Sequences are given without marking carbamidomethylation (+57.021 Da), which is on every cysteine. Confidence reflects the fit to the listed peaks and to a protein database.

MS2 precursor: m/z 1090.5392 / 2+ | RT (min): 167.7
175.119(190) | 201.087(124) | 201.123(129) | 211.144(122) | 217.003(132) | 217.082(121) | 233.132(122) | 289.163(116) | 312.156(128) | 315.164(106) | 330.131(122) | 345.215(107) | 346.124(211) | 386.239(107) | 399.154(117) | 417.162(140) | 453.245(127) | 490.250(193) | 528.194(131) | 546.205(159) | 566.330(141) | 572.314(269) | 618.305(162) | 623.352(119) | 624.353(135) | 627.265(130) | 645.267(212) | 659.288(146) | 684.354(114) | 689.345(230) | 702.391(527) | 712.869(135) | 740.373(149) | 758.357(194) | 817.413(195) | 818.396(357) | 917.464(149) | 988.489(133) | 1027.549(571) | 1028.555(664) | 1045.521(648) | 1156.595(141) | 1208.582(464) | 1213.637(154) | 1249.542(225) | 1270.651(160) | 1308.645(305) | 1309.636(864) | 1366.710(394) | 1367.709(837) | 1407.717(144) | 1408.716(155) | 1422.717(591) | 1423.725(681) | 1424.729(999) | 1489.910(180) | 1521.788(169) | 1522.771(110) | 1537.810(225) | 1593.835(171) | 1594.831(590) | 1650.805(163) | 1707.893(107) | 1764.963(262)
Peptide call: ISEEAEVLTYGAVEAQDVEK
Confidence: 99%
Formula: C94H150N22O37; Calculated monoisotopic mass: 2179.0532 Da; Precursor mass error: +4.9 ppm; Protein's organism: Danio rerio; Precursor neutral mass: 2179.064 Da; Residues the ladder does not order: I1-S2, E3-A5, D17-K20
Identified fragments: 201.123 = b2; 312.156 = b3-H2O; 330.131 = int(EEA); 346.124 = int(SEE); 417.162 = int(SEEA); 490.250 = y4; 618.305 = y5; 659.288 = b6; 689.345 = y6; 758.357 = b7; 817.413 = y15-NH3 2+; 818.396 = y7; 917.464 = y8; 988.489 = y9; 1045.521 = y10; 1208.582 = y11; 1309.636 = y12; 1422.717 = y13; 1521.788 = y14; 1650.805 = y15
Likely interfering peptide: GLSGVGLGLGPGGQPIDATQLNR (2+), giving 175.119 = y1; 289.163 = y2; 702.391 = y6; 1027.549 = y9; 1366.710 = y13; 1423.725 = y14; 1593.835 = y16

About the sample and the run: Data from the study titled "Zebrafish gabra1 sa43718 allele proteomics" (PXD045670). The biological source of the sample is Danio rerio. TCA precipitation, PreOmics iST tryptic digestion, C18 nanoLC (180 min gradient), Q Exactive Plus DDA top10 positive mode, label-free spectral counts. Recorded for this sample: material: whole brain homogenate. For digestion, trypsin was used.